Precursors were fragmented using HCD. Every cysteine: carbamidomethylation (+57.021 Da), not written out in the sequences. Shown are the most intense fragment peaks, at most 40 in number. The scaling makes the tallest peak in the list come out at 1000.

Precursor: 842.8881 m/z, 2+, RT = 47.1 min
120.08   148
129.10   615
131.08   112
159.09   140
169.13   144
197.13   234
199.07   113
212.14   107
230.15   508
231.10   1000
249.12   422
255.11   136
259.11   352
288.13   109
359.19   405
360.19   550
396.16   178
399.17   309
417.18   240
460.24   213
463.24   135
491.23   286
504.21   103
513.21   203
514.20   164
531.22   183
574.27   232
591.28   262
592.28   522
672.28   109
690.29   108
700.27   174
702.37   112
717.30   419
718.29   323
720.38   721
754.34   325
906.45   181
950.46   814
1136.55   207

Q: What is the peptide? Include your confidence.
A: EFGTNWPVYMTKPD
Estimated probability: 0.99
Other candidates: none

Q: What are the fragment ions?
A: 120.08 [immonium F], 159.09 [immonium W], 169.13 [int PV-28], 197.13 [int PV], 212.14 [int TK-18], 230.15 [int TK], 231.10 [y2], 249.12 [a2], 259.11 [b2-18], 359.19 [y3], 360.19 [int PVY], 396.16 [int YMT], 417.18 [b4-18], 460.24 [y4], 491.23 [int PVYM], 531.22 [b5-18], 591.28 [y5], 592.28 [int PVYMT], 717.30 [b6-18], 718.29 [b6-17], 720.38 [int PVYMTK], 754.34 [y6], 950.46 [y8], 1136.55 [y9]